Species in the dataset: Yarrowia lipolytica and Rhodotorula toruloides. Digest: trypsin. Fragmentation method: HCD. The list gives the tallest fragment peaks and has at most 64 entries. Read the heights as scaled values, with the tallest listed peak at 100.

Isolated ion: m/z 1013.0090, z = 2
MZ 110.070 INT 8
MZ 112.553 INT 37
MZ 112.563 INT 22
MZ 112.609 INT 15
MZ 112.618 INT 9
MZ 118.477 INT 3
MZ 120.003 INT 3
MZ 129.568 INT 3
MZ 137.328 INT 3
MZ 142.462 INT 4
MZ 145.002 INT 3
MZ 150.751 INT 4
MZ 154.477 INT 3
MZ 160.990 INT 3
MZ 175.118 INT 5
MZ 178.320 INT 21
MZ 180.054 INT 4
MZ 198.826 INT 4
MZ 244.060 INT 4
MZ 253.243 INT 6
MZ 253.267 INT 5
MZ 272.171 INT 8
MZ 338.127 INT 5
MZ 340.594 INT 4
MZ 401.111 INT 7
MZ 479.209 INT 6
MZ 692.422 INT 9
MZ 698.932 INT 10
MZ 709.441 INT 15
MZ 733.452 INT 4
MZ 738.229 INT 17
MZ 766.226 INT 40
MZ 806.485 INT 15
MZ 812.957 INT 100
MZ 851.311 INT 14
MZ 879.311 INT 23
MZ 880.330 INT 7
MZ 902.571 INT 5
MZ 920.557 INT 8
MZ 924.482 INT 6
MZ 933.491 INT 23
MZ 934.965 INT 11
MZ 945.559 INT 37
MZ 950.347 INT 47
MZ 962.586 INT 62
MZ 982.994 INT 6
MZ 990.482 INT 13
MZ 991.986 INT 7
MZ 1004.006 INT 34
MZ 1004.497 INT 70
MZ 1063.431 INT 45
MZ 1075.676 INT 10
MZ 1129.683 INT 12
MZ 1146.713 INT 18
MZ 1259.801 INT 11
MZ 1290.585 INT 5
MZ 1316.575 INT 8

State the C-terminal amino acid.
R, arginine.

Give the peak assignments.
{"175.118": "y1 +R", "272.171": "y2 +P", "709.441": "y6", "962.586": "y9 +PGV", "1075.676": "y10 +L", "1146.713": "y11 +A", "1259.801": "y12 +I", "698.932": "y13^2 +H", "812.957": "y14^2 +C[+125.0477]", "401.111": "b3 +C[+125.0477]GD", "766.226": "b5 +C[+125.0477]H", "879.311": "b6 +I", "950.347": "b7 +A", "1063.431": "b8 +L", "1316.575": "b11 +PGV", "692.422": "y6-NH3", "945.559": "y9-NH3", "1129.683": "y11-NH3", "738.229": "a5", "851.311": "a6", "1004.006": "precursor-H2O^2", "1004.497": "precursor-NH3^2", "479.209": "C[+125.0477]HI internal", "110.070": "imm H"}

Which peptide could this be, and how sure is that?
{"C[+125.0477]GDC[+125.0477]HIALPGVPALRPR": "99%"}

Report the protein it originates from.
60S ribosomal protein l34 (FGENESH: predicted gene_1.465, A0A061AUV7, Rhodotorula toruloides), residues 44 to 60.

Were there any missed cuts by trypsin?
There are none.